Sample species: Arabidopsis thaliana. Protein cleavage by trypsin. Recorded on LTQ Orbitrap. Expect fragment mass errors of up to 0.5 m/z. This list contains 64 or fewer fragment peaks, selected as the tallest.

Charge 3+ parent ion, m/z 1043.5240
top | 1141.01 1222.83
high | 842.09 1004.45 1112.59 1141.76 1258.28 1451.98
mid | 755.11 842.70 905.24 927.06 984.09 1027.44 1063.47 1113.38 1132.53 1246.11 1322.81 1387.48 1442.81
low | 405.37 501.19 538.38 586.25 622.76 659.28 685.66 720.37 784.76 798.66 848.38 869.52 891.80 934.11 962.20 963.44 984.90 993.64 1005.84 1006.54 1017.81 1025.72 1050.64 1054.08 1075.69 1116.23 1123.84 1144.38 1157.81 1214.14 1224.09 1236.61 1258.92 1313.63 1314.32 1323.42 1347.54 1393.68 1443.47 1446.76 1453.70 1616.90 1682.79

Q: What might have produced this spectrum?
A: LIEEEAYGVASNAVSSDDDGIKILELYSK
Match probability: 99%
Could also be: none in contention

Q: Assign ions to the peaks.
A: y8+ at 993.64, y12+ at 1393.68, y14++ at 798.66, y15+ at 1682.79, y15++ at 842.09, y16++ at 891.80, y17++ at 927.06, y18++ at 984.09, y19++ at 1027.44, y20++ at 1063.47, y21++ at 1112.59, y22++ at 1141.01, y23++ at 1222.83, y24++ at 1258.28, y25++ at 1322.81, y26++ at 1387.48, y27++ at 1451.98, b7+ at 848.38, b8+ at 905.24, b9+ at 1004.45, b10+ at 1075.69, b13+ at 1347.54, b14+ at 1446.76, b24++ at 1246.11, y20-H2O++ at 1054.08, y25-H2O++ at 1313.63, y27-H2O++ at 1442.81, b24-H2O++ at 1236.61, a5+ at 586.25, y13++ or y22-H2O+++ at 755.11